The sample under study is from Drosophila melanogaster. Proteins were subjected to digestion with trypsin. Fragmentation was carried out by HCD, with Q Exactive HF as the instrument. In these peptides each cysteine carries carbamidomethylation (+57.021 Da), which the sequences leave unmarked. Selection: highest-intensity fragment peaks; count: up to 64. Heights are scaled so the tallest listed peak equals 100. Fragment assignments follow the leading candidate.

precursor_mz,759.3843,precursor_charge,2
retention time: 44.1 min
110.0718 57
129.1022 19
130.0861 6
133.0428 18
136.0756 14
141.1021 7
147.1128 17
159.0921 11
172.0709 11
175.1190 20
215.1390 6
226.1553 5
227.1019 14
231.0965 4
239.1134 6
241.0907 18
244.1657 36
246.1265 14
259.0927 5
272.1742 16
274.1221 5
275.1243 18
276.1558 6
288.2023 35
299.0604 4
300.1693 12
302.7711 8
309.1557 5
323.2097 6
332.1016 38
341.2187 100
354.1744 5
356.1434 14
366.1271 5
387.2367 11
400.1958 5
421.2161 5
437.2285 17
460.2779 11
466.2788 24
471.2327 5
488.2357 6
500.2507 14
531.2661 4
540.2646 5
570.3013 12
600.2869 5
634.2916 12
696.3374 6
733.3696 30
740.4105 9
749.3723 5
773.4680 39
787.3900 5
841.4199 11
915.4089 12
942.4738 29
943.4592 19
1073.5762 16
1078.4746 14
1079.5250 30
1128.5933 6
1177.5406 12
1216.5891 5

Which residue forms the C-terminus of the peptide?
Lysine [K].

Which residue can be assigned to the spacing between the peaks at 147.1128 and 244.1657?
The interval measures 97.0529 and matches proline (P), residue mass 97.0528.

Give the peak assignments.
147.1128 y1+ +K
244.1657 y2+ +P
341.2187 y3+ +P
740.4105 y6+ +HYV
1073.5762 y9+ +YAV
172.0709 b2+ +GN
332.1016 b3+ +C
915.4089 b8+
1078.4746 b9+ +Y
1177.5406 b10+ +V
129.1022 y1-H2O+
130.0861 y1-NH3+
226.1553 y2-H2O+
323.2097 y3-H2O+
400.1958 int VHY
471.2327 int YAVH
110.0718 immonium H
133.0428 immonium C(cam)
136.0756 immonium Y

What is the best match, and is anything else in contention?
GNCIYAVHYVPPK [high]